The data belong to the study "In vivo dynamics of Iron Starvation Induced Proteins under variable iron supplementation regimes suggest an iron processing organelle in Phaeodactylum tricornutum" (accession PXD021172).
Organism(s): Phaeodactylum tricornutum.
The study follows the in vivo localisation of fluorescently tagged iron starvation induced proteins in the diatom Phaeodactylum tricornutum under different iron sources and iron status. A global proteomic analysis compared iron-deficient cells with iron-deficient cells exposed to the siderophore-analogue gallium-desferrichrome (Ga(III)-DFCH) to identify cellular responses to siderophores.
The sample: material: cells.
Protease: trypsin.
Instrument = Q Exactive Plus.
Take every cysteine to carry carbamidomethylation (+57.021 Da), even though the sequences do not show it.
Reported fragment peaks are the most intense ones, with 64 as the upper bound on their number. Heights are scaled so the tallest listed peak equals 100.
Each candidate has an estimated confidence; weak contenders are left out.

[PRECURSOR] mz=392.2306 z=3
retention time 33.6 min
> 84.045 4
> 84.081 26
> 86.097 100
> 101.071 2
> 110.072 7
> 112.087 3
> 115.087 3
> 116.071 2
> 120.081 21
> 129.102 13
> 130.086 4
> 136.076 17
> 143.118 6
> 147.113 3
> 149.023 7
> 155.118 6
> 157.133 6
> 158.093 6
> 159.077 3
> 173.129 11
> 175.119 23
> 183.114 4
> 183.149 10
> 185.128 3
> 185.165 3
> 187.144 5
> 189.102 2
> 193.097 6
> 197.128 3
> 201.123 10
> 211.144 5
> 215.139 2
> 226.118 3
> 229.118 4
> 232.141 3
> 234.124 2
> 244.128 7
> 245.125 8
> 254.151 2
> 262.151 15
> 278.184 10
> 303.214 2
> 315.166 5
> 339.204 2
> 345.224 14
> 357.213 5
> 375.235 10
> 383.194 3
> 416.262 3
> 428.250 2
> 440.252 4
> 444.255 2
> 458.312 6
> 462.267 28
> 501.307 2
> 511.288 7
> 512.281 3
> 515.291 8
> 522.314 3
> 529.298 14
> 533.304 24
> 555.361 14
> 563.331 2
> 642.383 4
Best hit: KDLTALASISR (high)
Modifications: none | Matched intensity: 64% | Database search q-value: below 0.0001 | From protein: Uncharacterized protein (PTTT1_LOCUS54434, A0A8J9U0G6) | Stretches of unproven order: K1-D2, T4-A5
Fragment annotation: imm(K-NH3) = 84.081, imm(L/I) = 86.097, imm(R-NH3) = 112.087, internal AL-CO = 157.133, y1-NH3 = 158.093, internal AS = 159.077, internal SI-CO = 173.129, y1 = 175.119, internal SI-H2O = 183.114, internal AL = 185.128, internal LT-CO = 187.144, internal LT-H2O = 197.128, internal SI = 201.123, internal LT = 215.139, b2-H2O = 226.118, internal DL = 229.118, b2 = 244.128, y2-NH3 = 245.125, y2 = 262.151, b3-H2O = 339.204, b3 = 357.213, y3 = 375.235, b4-H2O = 440.252, y4-H2O = 444.255, y4 = 462.267, a5 = 501.307, b5-H2O = 511.288, y5-H2O = 515.291, b5 = 529.298, y5 = 533.304, b6 = 642.383